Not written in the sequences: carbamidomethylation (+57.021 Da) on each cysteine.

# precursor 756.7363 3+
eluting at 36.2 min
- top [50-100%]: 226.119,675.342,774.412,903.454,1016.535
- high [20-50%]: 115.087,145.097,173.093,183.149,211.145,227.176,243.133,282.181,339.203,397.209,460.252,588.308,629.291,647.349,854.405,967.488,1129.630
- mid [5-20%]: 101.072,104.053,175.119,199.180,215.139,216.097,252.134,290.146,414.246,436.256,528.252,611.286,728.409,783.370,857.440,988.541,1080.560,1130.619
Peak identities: 675.342 [y6] | 226.119 [internal-PQ] | 903.454 [y8] | 774.412 [y7] | 1016.535 [y9] | 460.252 [y4] | 397.209 [internal-PLAD] | 183.149 [internal-PL-CO] | 243.133 [internal-LE] | 173.093 [b2] | 339.203 [internal-PQL] | 145.097 [a2] | 282.181 [internal-PLA] | 211.145 [internal-PL] | 1129.630 [y10] | 588.308 [y5] | 227.176 [internal-LL] | 175.119 [y1] | 290.146 [y2] | 252.134 [b3-H2O] | 783.370 [b8-H2O] | 101.072 [Q immonium] | 199.180 [internal-LL-CO] | 215.139 [internal-LE-CO] | 436.256 [b5-H2O] | 528.252 [internal-PLADM] | 104.053 [M immonium] | 216.097 [internal-SQ]
Best match: ATPLADMTPQLLLEVSQGLS[Formyl]R
Assignment confidence: fairly high, 90%
Chemical formula: C98H166N26O33S
Theoretical neutral mass: 2267.1831 Da
Intensity explained: 80%
Cleavages seen: 10 of 20
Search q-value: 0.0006
Organism: Homo sapiens
Stretches of unproven order: A1-T2, P3-L11, G18-L19

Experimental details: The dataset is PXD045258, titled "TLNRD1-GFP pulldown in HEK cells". The sample under study is from Homo sapiens. Sample conditions: strain: HEK293T; material: cell lysate; genotype: transient expression of GFP-TLNRD1; treatment: GFP-TLNRD1 bait; medium: DMEM with 10% fetal bovine serum; extract: GFP-Trap pulldown. Protein cleavage by trypsin. Acquisition: HCD on Orbitrap Fusion Lumos.